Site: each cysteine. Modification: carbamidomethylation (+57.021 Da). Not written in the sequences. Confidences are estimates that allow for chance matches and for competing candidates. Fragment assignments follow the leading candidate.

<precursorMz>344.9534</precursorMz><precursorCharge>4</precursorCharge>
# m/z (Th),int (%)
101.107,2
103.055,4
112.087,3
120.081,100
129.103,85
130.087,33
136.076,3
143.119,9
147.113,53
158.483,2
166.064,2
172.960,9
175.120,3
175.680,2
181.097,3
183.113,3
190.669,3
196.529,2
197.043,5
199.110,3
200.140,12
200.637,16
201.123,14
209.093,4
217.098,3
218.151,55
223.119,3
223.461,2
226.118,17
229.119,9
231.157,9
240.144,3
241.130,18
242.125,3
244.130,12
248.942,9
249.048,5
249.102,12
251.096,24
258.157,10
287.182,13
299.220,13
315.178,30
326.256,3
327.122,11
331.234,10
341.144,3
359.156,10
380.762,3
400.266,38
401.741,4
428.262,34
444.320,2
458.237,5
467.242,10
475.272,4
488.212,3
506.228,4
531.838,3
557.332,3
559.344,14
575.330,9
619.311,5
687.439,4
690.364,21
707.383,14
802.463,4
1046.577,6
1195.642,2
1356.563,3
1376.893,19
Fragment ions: imm(K) (101.107); imm(R-NH3) (112.087); imm(F) (120.081); y1-H2O (129.103); y1-NH3 (130.087); y1 (147.113); y2-H2O (200.140); y2-NH3 (201.123); y2 (218.151); internal-DL (229.119); b2-H2O (240.144); b2-NH3 (241.130); internal-DK (244.130); b2 (258.157); a3 (287.182); b3 (315.178); y3 (331.234); internal-DKD (359.156); a4 (400.266); y7^2+ (401.741); b4 (428.262); y4 (444.320); b8-H2O^2+ (458.237); b8^2+ (467.242); y8^2+ (475.272); internal-FDKD (506.228); y5 (559.344); b5 (575.330); y6 (687.439); b6 (690.364); y7 (802.463); b9 (1046.577)
Candidates:
1. TRGLFDKDLIAK - 99%
Elemental formula: C62H105N17O18 | Error: +1.6 ppm | Share of listed intensity explained: 72% | Bond coverage: 10 of 11 | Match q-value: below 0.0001 | Taxon: Verticillium dahliae | Neutral mass: 1375.784 Da | Residues whose order the peaks leave open: T1-R2

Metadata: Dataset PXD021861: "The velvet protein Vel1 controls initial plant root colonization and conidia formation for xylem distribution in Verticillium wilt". The sample under study is from Verticillium dahliae JR2. The enzyme used for digestion was trypsin. Instrument: Q Exactive HF. These are deconvoluted peaks, so an ion of higher charge, the precursor included, can appear at its 1+ m/z.